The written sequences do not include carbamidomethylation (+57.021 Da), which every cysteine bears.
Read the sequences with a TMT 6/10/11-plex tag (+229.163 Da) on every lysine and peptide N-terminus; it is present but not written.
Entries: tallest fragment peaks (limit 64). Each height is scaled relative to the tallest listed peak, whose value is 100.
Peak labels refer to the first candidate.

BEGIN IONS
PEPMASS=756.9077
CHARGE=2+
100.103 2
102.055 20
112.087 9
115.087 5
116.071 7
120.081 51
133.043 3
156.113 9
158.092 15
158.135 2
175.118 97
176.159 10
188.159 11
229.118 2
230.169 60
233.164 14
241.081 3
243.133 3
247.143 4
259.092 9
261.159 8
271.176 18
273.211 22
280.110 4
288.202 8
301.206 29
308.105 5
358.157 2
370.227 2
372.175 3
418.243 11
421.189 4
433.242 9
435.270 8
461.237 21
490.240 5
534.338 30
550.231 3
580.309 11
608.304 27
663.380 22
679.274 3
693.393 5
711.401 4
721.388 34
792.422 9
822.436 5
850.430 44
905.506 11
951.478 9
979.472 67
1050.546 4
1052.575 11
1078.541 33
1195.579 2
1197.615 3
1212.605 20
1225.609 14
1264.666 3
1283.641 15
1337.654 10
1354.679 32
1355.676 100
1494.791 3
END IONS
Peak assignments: y1 +R 175.118, y2 +L 288.202, y3 +F 435.270, y4 +V 534.338, y5 +E 663.380, y6 +E 792.422, y7 +L 905.506, y8 +F 1052.575, y9 +C 1212.605, b1 +A 301.206, b2 +C 461.237, b3 +F 608.304, b4 +L 721.388, b5 +E 850.430, b6 +E 979.472, b7 +V 1078.541, b8 +F 1225.609, y1-17 158.092, y2-17 271.176, y3-17 418.243, y9-17 1195.579, a1 273.211, a2 433.242, a3 580.309, a4 693.393, a5 822.436, a6 951.478, a7 1050.546, a8 1197.615, EV internal 229.118, FL-28 internal 233.164, EE-18 internal 241.081, LE internal 243.133, VF internal 247.143, EE internal 259.092, FL internal 261.159, CF-28 internal 280.110, CF internal 308.105, EEV internal 358.157, LEE internal 372.175, CFL internal 421.189, CFLE internal 550.231, imm(E) 102.055, imm(R-17) 112.087, imm(F) 120.081, imm(C(cam)) 133.043, cleaved tag 230.169
Interpretation: ACFLEEVFLR [near certain, 99%]
Modified residues: only the fixed ones; Chemical formula: C67[13C]4H110N15[15N]O18S; Precursor mass error: -0.1 ppm; Explained intensity: 78%; Cleavages seen: 9 of 9; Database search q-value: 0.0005; From protein: Integrin alpha-2 domain-containing protein (NEMVEDRAFT_v1g238305, A7RHH6); Protein's organism: Nematostella vectensis; Measured neutral mass: 1511.801 Da; Stretches of unproven order: none

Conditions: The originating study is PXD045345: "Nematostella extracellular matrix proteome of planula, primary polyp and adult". The sample originates from Nematostella vectensis. The proteins were cleaved with trypsin. Run on Q Exactive.